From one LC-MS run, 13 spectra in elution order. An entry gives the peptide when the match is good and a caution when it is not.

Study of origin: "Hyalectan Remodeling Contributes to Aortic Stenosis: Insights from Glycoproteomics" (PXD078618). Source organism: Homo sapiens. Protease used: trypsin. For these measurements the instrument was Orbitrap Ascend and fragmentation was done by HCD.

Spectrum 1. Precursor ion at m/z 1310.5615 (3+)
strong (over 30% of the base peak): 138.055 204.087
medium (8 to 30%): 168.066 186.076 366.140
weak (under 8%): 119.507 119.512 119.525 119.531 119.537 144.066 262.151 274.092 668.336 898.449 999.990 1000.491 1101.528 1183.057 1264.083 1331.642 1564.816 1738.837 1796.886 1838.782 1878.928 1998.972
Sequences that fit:
1. (tmtpro)-FENQTGFPPPDSR, glycosylated (about 2134 Da of glycan, composition uncertain) (90%)
Annotation:
  138.06 oxonium HexNAc fragment
  204.09 oxonium HexNAc
  168.07 oxonium HexNAc-2H2O
  366.14 oxonium HexHexNAc
  186.08 oxonium HexNAc-H2O
  1000.49 Y1++ M+1
  1998.97 Y1
  262.15 y2
  144.07 oxonium HexNAc fragment
  668.34 y6
  999.99 Y1++
  1101.53 y10
  898.45 Y0++

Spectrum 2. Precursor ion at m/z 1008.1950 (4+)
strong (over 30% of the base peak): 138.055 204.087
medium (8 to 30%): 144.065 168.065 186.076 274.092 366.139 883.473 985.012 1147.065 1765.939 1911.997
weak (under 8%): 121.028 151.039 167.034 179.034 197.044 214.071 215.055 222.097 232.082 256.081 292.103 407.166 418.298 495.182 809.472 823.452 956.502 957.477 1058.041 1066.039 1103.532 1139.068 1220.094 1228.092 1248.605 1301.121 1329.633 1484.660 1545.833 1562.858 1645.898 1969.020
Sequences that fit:
1. (tmtpro)-LYLDHNN(HexNAc6Hex5Fuc1NeuAc1)LTR as its M+1 isotope (90%)
Annotation:
  138.06 oxonium HexNAc fragment
  204.09 oxonium HexNAc
  168.07 oxonium HexNAc-2H2O
  186.08 oxonium HexNAc-H2O
  366.14 oxonium HexHexNAc
  274.09 oxonium NeuAc-H2O
  883.47 Y1++
  1765.94 Y1
  1147.07 Y4++
  985.01 Y2++
  1912.00 Y1+Fuc
  144.07 oxonium HexNAc fragment
  1066.04 Y3++
  292.10 oxonium NeuAc
  809.47 b4
  1228.09 Y5++
  956.50 Y1+Fuc++
  1562.86 Y0
  1969.02 Y2
  1058.04 Y2+Fuc++
  418.30 b1

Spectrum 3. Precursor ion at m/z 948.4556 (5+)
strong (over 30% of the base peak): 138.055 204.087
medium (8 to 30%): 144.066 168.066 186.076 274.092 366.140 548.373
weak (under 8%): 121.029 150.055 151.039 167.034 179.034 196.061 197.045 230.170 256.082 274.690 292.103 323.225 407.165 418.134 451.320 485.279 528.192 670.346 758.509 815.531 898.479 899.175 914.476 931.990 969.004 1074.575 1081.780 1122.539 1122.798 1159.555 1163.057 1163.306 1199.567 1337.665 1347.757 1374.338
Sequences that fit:
1. (tmtpro)-LHINHNN(HexNAc5Hex4NeuAc2)LTESVGPLPK(tmtpro) as its M+1 isotope (90%)
Annotation:
  138.06 oxonium HexNAc fragment
  204.09 oxonium HexNAc
  186.08 oxonium HexNAc-H2O
  168.07 oxonium HexNAc-2H2O
  366.14 oxonium HexHexNAc
  274.09 oxonium NeuAc-H2O
  548.37 y2
  144.07 oxonium HexNAc fragment
  274.69 y2++
  815.53 y5
  292.10 oxonium NeuAc
  451.32 y1
  1347.76 Y1++
  758.51 y4
  1074.58 Y4+++
  528.19 oxonium Hex2HexNAc

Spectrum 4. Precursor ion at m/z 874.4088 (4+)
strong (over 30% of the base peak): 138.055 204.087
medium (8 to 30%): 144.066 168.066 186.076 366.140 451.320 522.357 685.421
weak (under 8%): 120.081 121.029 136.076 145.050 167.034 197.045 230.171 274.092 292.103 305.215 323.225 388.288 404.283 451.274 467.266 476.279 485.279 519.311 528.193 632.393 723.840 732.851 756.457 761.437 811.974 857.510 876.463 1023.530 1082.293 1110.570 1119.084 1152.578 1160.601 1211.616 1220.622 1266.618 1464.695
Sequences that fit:
1. (tmtpro)-VDLEDFENNTAYAK(tmtpro) plus an N-glycan near 1257 Da; its composition is open (90%)
Annotation:
  138.06 oxonium HexNAc fragment
  204.09 oxonium HexNAc
  168.07 oxonium HexNAc-2H2O
  186.08 oxonium HexNAc-H2O
  366.14 oxonium HexHexNAc
  451.32 y1
  522.36 y2
  685.42 y3
  144.07 oxonium HexNAc fragment
  1220.62 Y1++
  876.46 b5
  756.46 y4
  1119.08 Y0++
  519.31 b2
  120.08 immonium F
  1152.58 b7
  1023.53 b6
  305.22 cleaved tag
  761.44 b4
  632.39 b3
  136.08 immonium Y
  404.28 b1
  857.51 y5
  1266.62 b8
  528.19 oxonium Hex2HexNAc
  1464.70 b10-NH3

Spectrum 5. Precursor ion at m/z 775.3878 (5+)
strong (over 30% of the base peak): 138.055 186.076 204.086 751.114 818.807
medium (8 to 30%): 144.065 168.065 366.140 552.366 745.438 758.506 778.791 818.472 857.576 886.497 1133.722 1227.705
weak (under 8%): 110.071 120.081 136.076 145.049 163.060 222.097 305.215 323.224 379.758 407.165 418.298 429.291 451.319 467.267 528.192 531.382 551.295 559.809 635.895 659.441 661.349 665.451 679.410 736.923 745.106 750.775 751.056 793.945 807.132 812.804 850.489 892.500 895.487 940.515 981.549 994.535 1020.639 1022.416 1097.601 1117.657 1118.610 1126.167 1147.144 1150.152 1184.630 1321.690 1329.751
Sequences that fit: no peptide assigned

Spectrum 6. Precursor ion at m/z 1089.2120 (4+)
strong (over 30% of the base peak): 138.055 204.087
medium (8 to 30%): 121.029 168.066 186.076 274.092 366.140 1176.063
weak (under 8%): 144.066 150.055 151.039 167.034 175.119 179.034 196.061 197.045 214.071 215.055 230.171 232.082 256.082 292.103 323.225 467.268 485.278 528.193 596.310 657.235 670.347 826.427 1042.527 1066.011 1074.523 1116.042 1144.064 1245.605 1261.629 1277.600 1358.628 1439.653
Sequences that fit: none found

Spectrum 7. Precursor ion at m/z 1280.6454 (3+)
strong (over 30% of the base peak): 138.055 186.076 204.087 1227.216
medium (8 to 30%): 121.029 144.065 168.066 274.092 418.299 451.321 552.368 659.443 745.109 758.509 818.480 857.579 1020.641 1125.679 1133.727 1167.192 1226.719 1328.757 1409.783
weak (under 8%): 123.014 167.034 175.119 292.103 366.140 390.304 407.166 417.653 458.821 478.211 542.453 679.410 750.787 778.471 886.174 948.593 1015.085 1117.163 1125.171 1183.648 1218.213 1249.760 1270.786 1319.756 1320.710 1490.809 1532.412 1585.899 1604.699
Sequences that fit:
1. (tmtpro)-LLQVVYLHSNN(HexNAc4Hex3NeuAc1)ITK(tmtpro) (90%)
Annotation:
  1227.22 Y1++
  204.09 oxonium HexNAc
  138.06 oxonium HexNAc fragment
  186.08 oxonium HexNAc-H2O
  274.09 oxonium NeuAc-H2O
  1125.68 Y0++
  168.07 oxonium HexNAc-2H2O
  857.58 b5
  144.07 oxonium HexNAc fragment
  1409.78 Y3++
  1328.76 Y2++
  1133.73 b7
  552.37 y2
  451.32 y1
  1020.64 b6
  659.44 b3
  818.48 Y1+++
  758.51 b4
  418.30 b1
  750.79 Y0+++
  1490.81 Y4++
  366.14 oxonium HexHexNAc
  292.10 oxonium NeuAc
  1270.79 b8
  886.17 Y2+++
  679.41 b9++
  1585.90 b11
  390.30 a1

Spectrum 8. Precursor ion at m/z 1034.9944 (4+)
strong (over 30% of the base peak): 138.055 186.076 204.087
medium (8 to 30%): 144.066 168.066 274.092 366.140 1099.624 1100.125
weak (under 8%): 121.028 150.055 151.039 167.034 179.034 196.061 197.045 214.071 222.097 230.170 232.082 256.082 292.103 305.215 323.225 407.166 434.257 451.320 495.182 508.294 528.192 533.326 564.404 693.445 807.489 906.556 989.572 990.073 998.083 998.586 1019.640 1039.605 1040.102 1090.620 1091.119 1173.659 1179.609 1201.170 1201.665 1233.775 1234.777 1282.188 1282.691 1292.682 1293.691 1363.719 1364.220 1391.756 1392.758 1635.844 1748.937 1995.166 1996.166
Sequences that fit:
1. (tmtpro)-EVNDTLLVNELK(tmtpro) carrying about 2142 Da of N-glycan of unsettled composition (90%)
Annotation:
  204.09 oxonium HexNAc
  138.06 oxonium HexNAc fragment
  186.08 oxonium HexNAc-H2O
  274.09 oxonium NeuAc-H2O
  1100.13 Y1++ M+1
  168.07 oxonium HexNAc-2H2O
  144.07 oxonium HexNAc fragment
  366.14 oxonium HexHexNAc
  1099.62 Y1++
  451.32 y1
  807.49 y4
  292.10 oxonium NeuAc
  998.59 Y0++ M+1
  1282.69 Y3++ M+1
  564.40 y2
  434.26 b1
  1996.17 Y0 M+1
  906.56 y5
  998.08 Y0++
  1019.64 y6
  1234.78 y8 M+1
  305.22 cleaved tag
  528.19 oxonium Hex2HexNAc
  1995.17 Y0
  693.45 y3
  1282.19 Y3++
  533.33 b2
  1201.17 Y2++
  1233.78 y8

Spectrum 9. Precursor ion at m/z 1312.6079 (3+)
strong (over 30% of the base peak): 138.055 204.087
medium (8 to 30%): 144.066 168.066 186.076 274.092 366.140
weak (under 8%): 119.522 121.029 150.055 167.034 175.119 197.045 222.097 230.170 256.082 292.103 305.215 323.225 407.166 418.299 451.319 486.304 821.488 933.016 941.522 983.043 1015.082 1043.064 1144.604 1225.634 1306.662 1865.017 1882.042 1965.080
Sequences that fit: none found

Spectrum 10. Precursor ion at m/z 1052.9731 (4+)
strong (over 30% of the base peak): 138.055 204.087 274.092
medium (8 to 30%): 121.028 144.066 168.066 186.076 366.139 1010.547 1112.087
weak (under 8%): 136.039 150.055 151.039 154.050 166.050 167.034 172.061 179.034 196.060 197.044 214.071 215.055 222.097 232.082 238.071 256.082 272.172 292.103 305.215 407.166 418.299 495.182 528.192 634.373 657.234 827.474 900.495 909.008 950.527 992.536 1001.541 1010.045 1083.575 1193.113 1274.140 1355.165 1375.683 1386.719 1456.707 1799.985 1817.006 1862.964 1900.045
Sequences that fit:
1. (tmtpro)-ITDIEN(HexNAc5Hex4Fuc1NeuAc2)GSLANIPR (90%)
Annotation:
  138.06 oxonium HexNAc fragment
  204.09 oxonium HexNAc
  274.09 oxonium NeuAc-H2O
  1010.55 Y1++
  168.07 oxonium HexNAc-2H2O
  186.08 oxonium HexNAc-H2O
  366.14 oxonium HexHexNAc
  144.07 oxonium HexNAc fragment
  1112.09 Y2++
  292.10 oxonium NeuAc
  1193.11 Y3++
  1274.14 Y4++
  909.01 Y0++
  1817.01 Y0
  634.37 b3
  1355.17 Y5++
  418.30 b1
  1083.58 Y1+Fuc++
  272.17 y2
  528.19 oxonium Hex2HexNAc
  657.23 oxonium HexHexNAcNeuAc
  827.47 y8
  305.22 cleaved tag

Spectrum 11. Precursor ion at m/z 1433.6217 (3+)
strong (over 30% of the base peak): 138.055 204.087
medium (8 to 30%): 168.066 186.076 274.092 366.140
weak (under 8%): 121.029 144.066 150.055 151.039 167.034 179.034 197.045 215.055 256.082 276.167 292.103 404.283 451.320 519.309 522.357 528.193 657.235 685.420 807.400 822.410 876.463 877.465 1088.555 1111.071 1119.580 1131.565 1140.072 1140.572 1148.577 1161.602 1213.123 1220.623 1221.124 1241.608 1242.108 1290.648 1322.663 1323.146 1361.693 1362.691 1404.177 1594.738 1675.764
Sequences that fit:
1. (tmtpro)-VC(cam)QDC(cam)PLLAPLNDTR with an N-glycan of about 2223 Da, composition not settled (90%)
Annotation:
  138.06 oxonium HexNAc fragment
  204.09 oxonium HexNAc
  168.07 oxonium HexNAc-2H2O
  366.14 oxonium HexHexNAc
  186.08 oxonium HexNAc-H2O
  276.17 y2
  144.07 oxonium HexNAc fragment
  1140.57 Y1++ M+1
  1242.11 Y2++ M+1
  1140.07 Y1++
  1362.69 b9 M+1
  404.28 b1
  1361.69 b9
  528.19 oxonium Hex2HexNAc
  807.40 b4
  1290.65 b8
  1241.61 Y2++

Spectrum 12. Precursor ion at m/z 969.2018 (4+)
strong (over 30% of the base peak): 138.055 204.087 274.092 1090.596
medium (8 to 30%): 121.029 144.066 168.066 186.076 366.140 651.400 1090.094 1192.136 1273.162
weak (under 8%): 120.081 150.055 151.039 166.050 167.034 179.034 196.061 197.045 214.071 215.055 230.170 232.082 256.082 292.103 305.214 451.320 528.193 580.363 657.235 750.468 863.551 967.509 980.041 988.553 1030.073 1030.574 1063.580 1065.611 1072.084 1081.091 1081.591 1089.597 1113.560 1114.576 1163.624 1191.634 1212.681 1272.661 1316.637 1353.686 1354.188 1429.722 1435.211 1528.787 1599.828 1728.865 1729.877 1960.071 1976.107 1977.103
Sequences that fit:
1. (tmtpro)-NMTLFSDLVAEK(tmtpro) plus an N-glycan near 1898 Da; its composition is open (90%)
Annotation:
  138.06 oxonium HexNAc fragment
  204.09 oxonium HexNAc
  1090.60 Y1++ M+1
  274.09 oxonium NeuAc-H2O
  186.08 oxonium HexNAc-H2O
  168.07 oxonium HexNAc-2H2O
  1090.09 Y1++
  366.14 oxonium HexHexNAc
  144.07 oxonium HexNAc fragment
  1192.14 Y2++ M+1
  651.40 y3
  1273.16 Y3++ M+1
  451.32 y1
  292.10 oxonium NeuAc
  1354.19 Y4++ M+1
  580.36 y2
  1191.63 Y2++
  1272.66 Y3++
  1353.69 Y4++
  750.47 y4
  988.55 Y0++
  1977.10 Y0 M+1
  863.55 y5
  1065.61 y7
  1976.11 Y0
  528.19 oxonium Hex2HexNAc
  1212.68 y8
  657.24 oxonium HexHexNAcNeuAc
  1113.56 b7
  305.21 cleaved tag
  120.08 immonium F

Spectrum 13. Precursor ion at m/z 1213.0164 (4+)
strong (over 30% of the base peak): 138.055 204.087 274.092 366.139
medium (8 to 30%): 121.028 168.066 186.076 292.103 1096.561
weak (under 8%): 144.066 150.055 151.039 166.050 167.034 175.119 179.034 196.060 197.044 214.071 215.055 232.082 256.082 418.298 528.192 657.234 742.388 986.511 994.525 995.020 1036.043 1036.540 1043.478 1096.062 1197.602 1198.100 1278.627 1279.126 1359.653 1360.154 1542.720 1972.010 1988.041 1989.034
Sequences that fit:
1. (tmtpro)-LAN(HexNAc5Hex6NeuAc3)LTQGEDQYYLR (90%)
Annotation:
  138.06 oxonium HexNAc fragment
  204.09 oxonium HexNAc
  274.09 oxonium NeuAc-H2O
  366.14 oxonium HexHexNAc
  168.07 oxonium HexNAc-2H2O
  186.08 oxonium HexNAc-H2O
  292.10 oxonium NeuAc
  1096.06 Y1++
  144.07 oxonium HexNAc fragment
  742.39 y5
  657.23 oxonium HexHexNAcNeuAc
  995.02 Y0++ M+1
  1989.03 Y0 M+1
  528.19 oxonium Hex2HexNAc
  418.30 b1
  1197.60 Y2++
  1043.48 y8
  1359.65 Y4++
  1988.04 Y0
  994.53 Y0++
  175.12 y1
  1278.63 Y3++